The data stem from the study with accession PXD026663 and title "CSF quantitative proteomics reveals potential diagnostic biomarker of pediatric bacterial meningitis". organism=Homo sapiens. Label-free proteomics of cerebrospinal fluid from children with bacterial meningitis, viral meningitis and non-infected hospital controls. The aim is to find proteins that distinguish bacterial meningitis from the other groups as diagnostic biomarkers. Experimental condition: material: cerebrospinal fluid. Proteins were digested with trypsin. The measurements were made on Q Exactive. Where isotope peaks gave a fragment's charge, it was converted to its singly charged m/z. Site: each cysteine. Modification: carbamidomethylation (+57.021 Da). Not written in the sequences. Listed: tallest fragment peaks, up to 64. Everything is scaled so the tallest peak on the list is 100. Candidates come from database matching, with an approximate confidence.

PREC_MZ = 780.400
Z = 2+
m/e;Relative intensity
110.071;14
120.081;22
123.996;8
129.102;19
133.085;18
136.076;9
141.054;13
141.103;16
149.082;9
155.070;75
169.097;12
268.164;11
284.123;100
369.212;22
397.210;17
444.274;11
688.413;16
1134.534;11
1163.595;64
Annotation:
- 141.103: a2
- 169.097: b2
- 284.123: b3
- 369.212: a4
- 397.210: b4
- 1163.595: y10
Top hit: APDLMQIM[Oxidation]EAVLGR
Posterior probability: 0.55